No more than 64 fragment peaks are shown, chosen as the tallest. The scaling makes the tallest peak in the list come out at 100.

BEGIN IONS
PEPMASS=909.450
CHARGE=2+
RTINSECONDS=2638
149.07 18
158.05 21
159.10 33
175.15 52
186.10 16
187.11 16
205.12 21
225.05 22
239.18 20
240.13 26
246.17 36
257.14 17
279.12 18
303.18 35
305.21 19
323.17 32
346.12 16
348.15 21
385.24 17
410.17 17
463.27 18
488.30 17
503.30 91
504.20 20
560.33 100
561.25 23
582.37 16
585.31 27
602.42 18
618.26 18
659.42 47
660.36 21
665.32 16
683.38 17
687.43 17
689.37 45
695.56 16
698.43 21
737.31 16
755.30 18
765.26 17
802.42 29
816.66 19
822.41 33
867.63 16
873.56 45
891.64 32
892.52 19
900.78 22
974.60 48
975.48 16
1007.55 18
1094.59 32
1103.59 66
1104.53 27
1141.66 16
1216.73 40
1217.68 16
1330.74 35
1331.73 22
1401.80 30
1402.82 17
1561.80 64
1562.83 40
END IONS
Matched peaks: y1 (175.15); b2-18 (239.18); b2-17 (240.13); b2 (257.14); y2 (303.18); b4 (488.30); y4 (503.30); y4 iso1 (504.20); b5-17 (585.31); b5 (602.42); y5 (618.26); a6 (687.43); y6 (689.37); b6-17 (698.43); y7 (802.42); b15^2 (822.41); y8 (873.56); parent-18^2 (900.78); y9 (974.60); y9 iso1 (975.48); y10 (1103.59); y10 iso1 (1104.53); y11 (1216.73); y11 iso1 (1217.68); y12 (1330.74); y12 iso1 (1331.73); y13 (1401.80); y13 iso1 (1402.82); y14 (1561.80); y14 iso1 (1562.83)
Call: KQC[Carbamidomethyl]ANLETAIADAEQR
Reliability: confident
Share of listed intensity explained: 55%; Bond coverage: 13 of 15; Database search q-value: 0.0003; Precursor neutral mass: 1816.885 Da; Order not shown by the fragments: K1-Q2, A13-E14

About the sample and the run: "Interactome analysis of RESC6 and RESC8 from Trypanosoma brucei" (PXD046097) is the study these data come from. Species sampled: Trypanosoma brucei. The sample: strain: procyclic form 29-13; material: mitochondrial extract; extract: streptavidin pulldown of biotinylated proteins; genotype: RESC8-TurboID, RESC14 RNAi. Enzyme: trypsin. For these measurements the instrument was Orbitrap Fusion Lumos and fragmentation was done by HCD. The fragment scans are low resolution (about ±0.5 m/z).